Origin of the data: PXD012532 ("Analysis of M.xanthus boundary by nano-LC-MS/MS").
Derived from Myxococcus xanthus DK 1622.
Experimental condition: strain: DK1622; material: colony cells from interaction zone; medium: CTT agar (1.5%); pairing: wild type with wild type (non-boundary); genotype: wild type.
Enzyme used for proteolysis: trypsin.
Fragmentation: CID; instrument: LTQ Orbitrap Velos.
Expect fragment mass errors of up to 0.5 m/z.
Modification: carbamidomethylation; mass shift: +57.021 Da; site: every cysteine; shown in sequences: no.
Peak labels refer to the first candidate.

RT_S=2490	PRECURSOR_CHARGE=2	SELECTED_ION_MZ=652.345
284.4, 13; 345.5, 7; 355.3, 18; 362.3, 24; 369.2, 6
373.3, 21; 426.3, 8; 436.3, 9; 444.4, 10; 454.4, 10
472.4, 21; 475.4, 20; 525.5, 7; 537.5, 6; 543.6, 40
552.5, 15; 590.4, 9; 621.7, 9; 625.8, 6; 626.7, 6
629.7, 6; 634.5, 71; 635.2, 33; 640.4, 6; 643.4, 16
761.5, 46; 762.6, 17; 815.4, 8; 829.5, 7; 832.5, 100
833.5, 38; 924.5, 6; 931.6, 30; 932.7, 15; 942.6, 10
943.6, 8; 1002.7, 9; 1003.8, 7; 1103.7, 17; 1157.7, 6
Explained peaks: 284.4 is b3-H2O | 355.3 is b4-H2O | 362.3 is y3 | 373.3 is b4 | 444.4 is a5 | 454.4 is b5-H2O | 472.4 is b5 | 475.4 is y4 | 525.5 is b6-H2O | 543.6 is b6 or y11-H2O++ | 552.5 is y11++ | 590.4 is y5 | 640.4 is b7-NH3 | 643.4 is precursor-H2O++ | 761.5 is y7 | 762.6 is y7 M+1 | 815.4 is y8-NH3 | 829.5 is b9 | 832.5 is y8 | 833.5 is y8 M+1 | 924.5 is b10-H2O | 931.6 is y9 | 932.7 is y9 M+1 | 942.6 is b10 | 943.6 is b10 M+1 | 1002.7 is y10 | 1003.8 is y10 M+1 | 1103.7 is y11 | 1157.7 is b12
ID: VTTAVANGDLSQK (very high)
Mods: none; Chemical formula: C54H94N16O21; Calculated monoisotopic mass: 1302.6779 Da; Matched intensity: 77%; Source protein: histidine kinase (MXAN_6735, Q1CXM1); Precursor neutral mass: 1302.675 Da; Residues whose order the peaks leave open: V1-T2, N7-G8, S11-Q12